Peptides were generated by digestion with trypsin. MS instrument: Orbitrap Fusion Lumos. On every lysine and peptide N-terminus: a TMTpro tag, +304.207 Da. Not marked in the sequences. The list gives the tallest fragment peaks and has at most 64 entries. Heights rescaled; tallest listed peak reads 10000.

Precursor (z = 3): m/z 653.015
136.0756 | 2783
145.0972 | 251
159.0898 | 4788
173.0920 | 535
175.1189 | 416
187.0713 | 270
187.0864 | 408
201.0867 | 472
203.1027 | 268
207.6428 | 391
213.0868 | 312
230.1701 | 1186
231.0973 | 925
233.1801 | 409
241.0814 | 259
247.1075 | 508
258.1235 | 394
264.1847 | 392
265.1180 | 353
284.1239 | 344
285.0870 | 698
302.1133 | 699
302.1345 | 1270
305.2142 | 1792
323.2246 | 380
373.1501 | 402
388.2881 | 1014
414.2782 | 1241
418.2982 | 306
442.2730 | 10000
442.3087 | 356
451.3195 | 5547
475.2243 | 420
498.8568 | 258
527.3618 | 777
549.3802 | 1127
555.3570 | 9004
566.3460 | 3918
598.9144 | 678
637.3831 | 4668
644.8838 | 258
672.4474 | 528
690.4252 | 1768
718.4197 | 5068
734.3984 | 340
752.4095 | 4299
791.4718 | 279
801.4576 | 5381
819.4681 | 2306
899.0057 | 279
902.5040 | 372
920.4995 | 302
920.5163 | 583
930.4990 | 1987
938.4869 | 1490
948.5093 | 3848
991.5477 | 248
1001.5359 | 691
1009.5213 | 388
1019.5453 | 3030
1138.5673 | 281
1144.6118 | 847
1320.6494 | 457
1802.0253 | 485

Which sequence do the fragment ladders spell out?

Precursor at m/z 653.015 and 3+, hence neutral mass 1956.023 Da.

With water plus a proton (19.018) as the starting point, the y ladder from the C-terminus reads:
y1 451.3195: +432.3017 = K(+304.21)
y2 566.3460: +115.0265 = D
y3 637.3831: +71.0371 = A
y4 752.4095: +115.0264 = D
y5 938.4869: +186.0774 = W
y6 1009.5213: +71.0344 = A
y7 1138.5673: +129.0460 = E
Going from the last y ion to the whole peptide (MH+): 818.46 = a stretch of undetermined residues

b ladder (N-terminus first), start = proton (1.007):
b1 442.2730: +441.2657 = H with the terminal +304.21
b2 555.3570: +113.0840 = L/I
b3 718.4197: +163.0627 = Y
b4 819.4681: +101.0484 = T
b5 948.5093: +129.0412 = E
b6 1019.5453: +71.0360 = A
b8 1320.6494: +301.1041 = a mass that would fit D + W
(MH+ - H2O) less the final b ion: 618.37 = a mass that would fit K(+304.21) + W

Matched to HLYTEAWDADK, 1956.024 Da calc. The masses do not tell L from I, so that choice is not read from the ladders.

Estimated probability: 0.99
Fragment ions: Imm-Y 136.0756, Imm-W 159.0898, EA-28 internal 173.0920, DA internal 187.0713, EA internal 201.0867, TE-28 internal 203.1027, TE-18 internal 213.0868, TE internal 231.0973, YT-18 internal 247.1075, AW internal 258.1235, YT internal 265.1180, TEA-18 internal 284.1239, WD internal 302.1133, TEA internal 302.1345, intact tag 305.2142, AWD internal 373.1501, a1 414.2782, b1 442.2730, y1 451.3195, a2 527.3618, b2 555.3570, y2 566.3460, y3 637.3831, a3 690.4252, b3 718.4197, y4-18 734.3984, y4 752.4095, a4 791.4718, b4-18 801.4576, b4 819.4681, a5 920.5163, b5-18 930.4990, y5 938.4869, b5 948.5093, a6 991.5477, b6-18 1001.5359, y6 1009.5213, b6 1019.5453, y7 1138.5673, b8 1320.6494